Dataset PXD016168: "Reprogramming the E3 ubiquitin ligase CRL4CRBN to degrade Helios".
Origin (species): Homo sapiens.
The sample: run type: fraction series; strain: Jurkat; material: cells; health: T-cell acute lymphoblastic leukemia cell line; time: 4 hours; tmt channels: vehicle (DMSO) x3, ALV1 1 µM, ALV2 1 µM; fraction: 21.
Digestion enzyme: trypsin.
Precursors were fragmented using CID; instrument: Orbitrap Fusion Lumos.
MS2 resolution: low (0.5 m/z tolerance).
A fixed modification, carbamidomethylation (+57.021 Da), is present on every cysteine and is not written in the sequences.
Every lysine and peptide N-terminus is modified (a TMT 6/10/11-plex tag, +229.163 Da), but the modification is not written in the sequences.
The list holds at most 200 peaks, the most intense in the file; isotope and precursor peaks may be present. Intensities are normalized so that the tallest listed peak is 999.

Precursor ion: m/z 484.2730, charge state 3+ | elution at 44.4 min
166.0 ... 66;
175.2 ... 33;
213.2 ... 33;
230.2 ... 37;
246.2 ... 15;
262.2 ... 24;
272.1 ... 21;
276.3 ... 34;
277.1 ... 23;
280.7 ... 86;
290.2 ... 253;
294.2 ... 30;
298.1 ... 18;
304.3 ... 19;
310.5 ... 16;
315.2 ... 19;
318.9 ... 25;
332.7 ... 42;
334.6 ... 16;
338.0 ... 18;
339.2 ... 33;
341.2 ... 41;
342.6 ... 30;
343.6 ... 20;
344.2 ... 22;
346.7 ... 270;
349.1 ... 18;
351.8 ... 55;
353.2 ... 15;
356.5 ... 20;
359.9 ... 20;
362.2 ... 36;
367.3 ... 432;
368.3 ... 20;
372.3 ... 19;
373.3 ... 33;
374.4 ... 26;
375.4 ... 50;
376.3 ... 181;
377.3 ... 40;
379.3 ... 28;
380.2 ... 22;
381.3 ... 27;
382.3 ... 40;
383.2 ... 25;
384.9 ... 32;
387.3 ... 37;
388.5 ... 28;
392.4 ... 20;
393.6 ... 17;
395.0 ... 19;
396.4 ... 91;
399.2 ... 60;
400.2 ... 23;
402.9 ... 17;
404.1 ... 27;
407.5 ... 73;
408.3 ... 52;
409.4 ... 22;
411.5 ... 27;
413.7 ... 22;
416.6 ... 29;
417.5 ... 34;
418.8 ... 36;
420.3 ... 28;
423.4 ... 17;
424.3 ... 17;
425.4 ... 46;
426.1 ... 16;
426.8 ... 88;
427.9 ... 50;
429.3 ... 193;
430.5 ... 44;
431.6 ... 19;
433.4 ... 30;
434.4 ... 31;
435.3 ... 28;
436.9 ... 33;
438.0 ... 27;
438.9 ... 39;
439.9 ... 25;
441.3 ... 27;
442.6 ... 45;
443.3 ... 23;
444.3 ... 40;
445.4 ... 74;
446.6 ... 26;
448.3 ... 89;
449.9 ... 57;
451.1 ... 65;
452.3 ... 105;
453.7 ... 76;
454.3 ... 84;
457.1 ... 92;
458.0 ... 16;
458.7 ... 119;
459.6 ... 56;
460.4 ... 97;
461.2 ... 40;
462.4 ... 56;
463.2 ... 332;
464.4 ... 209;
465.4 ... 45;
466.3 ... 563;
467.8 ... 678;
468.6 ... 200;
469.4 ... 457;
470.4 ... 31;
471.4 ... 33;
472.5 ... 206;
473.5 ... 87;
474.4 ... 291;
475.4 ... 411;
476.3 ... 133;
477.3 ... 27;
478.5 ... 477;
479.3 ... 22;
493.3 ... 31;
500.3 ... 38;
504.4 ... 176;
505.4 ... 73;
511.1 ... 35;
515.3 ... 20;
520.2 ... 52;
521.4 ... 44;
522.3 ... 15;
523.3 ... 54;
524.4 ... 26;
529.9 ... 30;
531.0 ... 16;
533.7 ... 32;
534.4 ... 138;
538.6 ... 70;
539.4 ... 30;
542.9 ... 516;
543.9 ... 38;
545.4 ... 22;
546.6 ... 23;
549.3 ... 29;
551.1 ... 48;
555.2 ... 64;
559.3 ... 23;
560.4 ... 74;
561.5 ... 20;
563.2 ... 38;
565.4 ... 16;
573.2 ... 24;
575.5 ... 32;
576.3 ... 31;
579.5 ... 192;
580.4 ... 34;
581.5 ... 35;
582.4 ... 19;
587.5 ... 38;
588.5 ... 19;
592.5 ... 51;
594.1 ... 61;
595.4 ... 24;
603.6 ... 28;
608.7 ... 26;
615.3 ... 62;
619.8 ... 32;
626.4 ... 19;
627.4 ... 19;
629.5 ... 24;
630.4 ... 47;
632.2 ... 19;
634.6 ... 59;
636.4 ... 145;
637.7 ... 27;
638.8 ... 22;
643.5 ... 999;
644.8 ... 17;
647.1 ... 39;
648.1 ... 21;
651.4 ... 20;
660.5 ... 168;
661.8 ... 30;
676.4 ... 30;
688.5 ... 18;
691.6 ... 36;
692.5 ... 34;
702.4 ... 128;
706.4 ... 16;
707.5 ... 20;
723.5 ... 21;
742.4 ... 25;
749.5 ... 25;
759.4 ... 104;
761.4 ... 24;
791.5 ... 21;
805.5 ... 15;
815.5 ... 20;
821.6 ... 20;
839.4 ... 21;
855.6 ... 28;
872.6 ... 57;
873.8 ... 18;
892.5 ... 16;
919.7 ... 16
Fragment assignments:
* 294.2 = y2 +QM(ox)
* 504.4 = y4 +PL
* 660.5 = y5 +R
* 759.4 = y6 +V
* 872.6 = y7 +L
* 542.9 = y9^2 +PD
* 367.3 = b1 +H
* 290.2 = b3^2 +PD
* 346.7 = b4^2 +L
* 396.4 = b5^2 +V
* 474.4 = b6^2 +R
* 643.5 = b9^2 +PLQ
* 579.5 = b3 or b8^2
* 478.5 = p-H2O^3
* 368.3 = b1 iso1
* 505.4 = y4 iso1
* 873.8 = y7 iso1
Match: HPDLVRPLQM(ox) (prob. 99%)
Modifications: oxidation on M10
Molecular formula: C61[13C]4H108N17[15N]O17S
Calculated monoisotopic mass: 1449.7965 Da
Mass error: +0.5 ppm
Intensity explained: 30%
Cleavages seen: 7 of 9
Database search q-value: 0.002
Measured neutral mass: 1449.797 Da
Termini: one end was not made by the enzyme
Stretches of unproven order: P2-D3, P7-L8